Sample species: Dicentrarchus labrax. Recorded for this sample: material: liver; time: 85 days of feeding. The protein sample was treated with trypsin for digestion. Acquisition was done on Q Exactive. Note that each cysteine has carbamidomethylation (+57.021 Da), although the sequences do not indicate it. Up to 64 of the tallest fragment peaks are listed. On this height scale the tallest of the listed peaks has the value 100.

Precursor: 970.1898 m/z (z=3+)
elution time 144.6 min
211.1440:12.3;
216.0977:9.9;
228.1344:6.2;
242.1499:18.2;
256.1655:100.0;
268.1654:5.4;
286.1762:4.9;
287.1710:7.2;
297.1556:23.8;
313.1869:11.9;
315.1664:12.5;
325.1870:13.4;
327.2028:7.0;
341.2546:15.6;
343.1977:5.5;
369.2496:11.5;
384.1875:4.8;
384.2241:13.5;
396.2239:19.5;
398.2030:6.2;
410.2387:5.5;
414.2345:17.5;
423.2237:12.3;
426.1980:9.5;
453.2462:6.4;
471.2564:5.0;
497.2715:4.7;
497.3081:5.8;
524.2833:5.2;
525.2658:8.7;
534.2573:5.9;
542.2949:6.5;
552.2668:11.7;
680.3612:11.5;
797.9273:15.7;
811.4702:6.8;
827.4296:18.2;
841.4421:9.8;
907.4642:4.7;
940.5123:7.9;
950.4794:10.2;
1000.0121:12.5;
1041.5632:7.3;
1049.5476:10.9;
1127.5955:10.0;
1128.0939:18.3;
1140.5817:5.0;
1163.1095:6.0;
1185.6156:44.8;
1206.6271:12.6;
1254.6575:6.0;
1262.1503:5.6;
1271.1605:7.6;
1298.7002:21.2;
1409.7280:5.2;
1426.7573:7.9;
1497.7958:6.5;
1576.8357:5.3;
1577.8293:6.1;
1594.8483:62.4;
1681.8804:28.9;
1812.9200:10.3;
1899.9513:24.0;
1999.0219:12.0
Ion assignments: 423.2237 y3+, 552.2668 y4+, 680.3612 y5+, 827.4296 y6+, 940.5123 y7+, 1041.5632 y8+, 1185.6156 y10+, 1298.7002 y11+, 1426.7573 y12+, 1497.7958 y13+, 1594.8483 y14+, 797.9273 y14++, 1681.8804 y15+, 841.4421 y15++, 1812.9200 y16+, 1899.9513 y17+, 950.4794 y17++, 1999.0219 y18+, 1000.0121 y18++, 1049.5476 y19++, 1127.5955 y21++, 1163.1095 y22++, 1206.6271 y23++, 256.1655 b3+, 369.2496 b4+, 497.3081 b5+, 811.4702 b9+, 534.2573 y4-H2O+, 1409.7280 y12-NH3+, 1576.8357 y14-H2O+, 1577.8293 y14-NH3+, 1262.1503 y24-NH3++, 341.2546 a4+, 216.0977 QS internal, 228.1344 AGV internal, 242.1499 LQ internal, 268.1654 VVS-H2O internal, 286.1762 VVS internal, 297.1556 PAQ internal, 313.1869 ALQ internal, 315.1664 SAGV internal, 327.2028 AGVV internal, 384.1875 SPAQ internal, 384.2241 AALQ internal, 410.2387 PAQL internal, 1128.0939 y21++ isotope
Interpretation: IAALQSAGVVVSMSPAQLGSTIFKEFEK
How sure: almost certain
Also possible: none
Formula: C131H214N32O40S
Calculated mass: 2907.5416 Da
Error: +2.1 ppm
Intensity explained: 82%
Backbone bonds with an ion: 21 of 27
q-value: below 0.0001
Source protein: Succinate--CoA ligase [ADP/GDP-forming] subunit alpha, mitochondrial (SUCLG1, A0A8C4J0E8)
Position in protein: 293-320
Residues whose order the peaks leave open: I1-A3, G8-V9, G19-S20, F26-K28